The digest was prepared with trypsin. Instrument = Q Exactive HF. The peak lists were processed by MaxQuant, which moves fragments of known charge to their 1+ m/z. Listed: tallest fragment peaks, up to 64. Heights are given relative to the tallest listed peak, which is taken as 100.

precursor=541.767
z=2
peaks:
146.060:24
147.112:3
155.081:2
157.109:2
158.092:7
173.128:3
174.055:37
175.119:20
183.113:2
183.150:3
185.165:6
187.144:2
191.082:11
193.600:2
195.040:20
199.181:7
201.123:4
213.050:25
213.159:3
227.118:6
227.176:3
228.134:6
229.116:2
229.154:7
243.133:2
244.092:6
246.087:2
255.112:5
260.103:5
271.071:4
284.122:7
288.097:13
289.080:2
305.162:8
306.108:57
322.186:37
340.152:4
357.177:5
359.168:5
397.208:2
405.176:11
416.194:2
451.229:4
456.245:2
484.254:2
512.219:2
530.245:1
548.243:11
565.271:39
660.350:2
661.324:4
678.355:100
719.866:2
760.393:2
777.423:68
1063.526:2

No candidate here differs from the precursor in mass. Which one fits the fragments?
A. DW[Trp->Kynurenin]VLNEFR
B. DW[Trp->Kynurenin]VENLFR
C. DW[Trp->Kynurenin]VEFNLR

The answer is DW[Trp->Kynurenin]VLNEFR, option A. Matched fragment ions of the b and y series: 9 for A, 7 for B and 6 for C.

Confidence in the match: high, 90%
Marked peaks: y1-18 at 157.11; y1-17 at 158.09; y1 at 175.12; int. VL-28 at 185.17; int. VL at 213.16; int. LN at 228.13; int. NE at 244.09; b2-18 at 288.10; y2-17 at 305.16; b2 at 306.11; y2 at 322.19; int. LNE at 357.18; b3 at 405.18; y3 at 451.23; int. VLNE at 456.25; y7^2+ at 484.25; y4-17 at 548.24; y4 at 565.27; y5-18 at 660.35; y5-17 at 661.32; y5 at 678.36; y6-17 at 760.39; y6 at 777.42